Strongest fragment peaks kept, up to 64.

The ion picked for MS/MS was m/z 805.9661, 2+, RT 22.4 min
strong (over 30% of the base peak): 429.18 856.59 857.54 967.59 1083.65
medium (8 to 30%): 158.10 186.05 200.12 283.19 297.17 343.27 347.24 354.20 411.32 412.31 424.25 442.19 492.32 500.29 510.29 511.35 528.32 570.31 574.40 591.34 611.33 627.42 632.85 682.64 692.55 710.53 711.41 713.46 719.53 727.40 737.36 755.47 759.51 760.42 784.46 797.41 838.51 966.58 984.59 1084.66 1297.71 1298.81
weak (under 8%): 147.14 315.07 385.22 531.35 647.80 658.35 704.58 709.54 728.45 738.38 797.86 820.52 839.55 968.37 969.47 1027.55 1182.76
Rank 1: NAKDVVQPGQKVTVK (confidence 99%)
Monoisotopic mass: 1609.9152 Da
Precursor error: +1.5 ppm
Intensity explained: 64%
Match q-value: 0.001
Neutral mass: 1609.918 Da
Fragment ions: 147.14 is y1; 158.10 is a2; 186.05 is b2; 297.17 is b3-17; 347.24 is y3; 411.32 is b4-18; 429.18 is b4; 500.29 is a5; 510.29 is b5-18; 511.35 is b5-17; 528.32 is b5; 574.40 is y5; 627.42 is b6; 632.85 is b12(2+); 704.58 is y13-18(2+); 713.46 is y13(2+); 727.40 is a7; 737.36 is b7-18; 755.47 is b7; 759.51 is y7; 838.51 is y8-18; 856.59 is y8; 857.54 is y8 isotope; 966.58 is y9-18; 967.59 is y9-17; 984.59 is y9; 1083.65 is y10; 1084.66 is y10 isotope; 1182.76 is y11; 1297.71 is y12; 1298.81 is y12 isotope

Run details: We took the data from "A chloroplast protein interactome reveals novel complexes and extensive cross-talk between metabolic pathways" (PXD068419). Species sampled: Chlamydomonas reinhardtii. Recorded for this sample: material: cells; genotype: expressing Venus-3xFLAG-tagged chloroplast protein; treatment: anti-FLAG affinity purification; medium: TP medium, air bubbling, 150 umol photons m-2 s-1 light; extract: FLAG pull-down eluate, in-gel tryptic digest. Cleaved with trypsin. Which instrument? Orbitrap Fusion Lumos. Fragment m/z values are accurate only to about 0.5.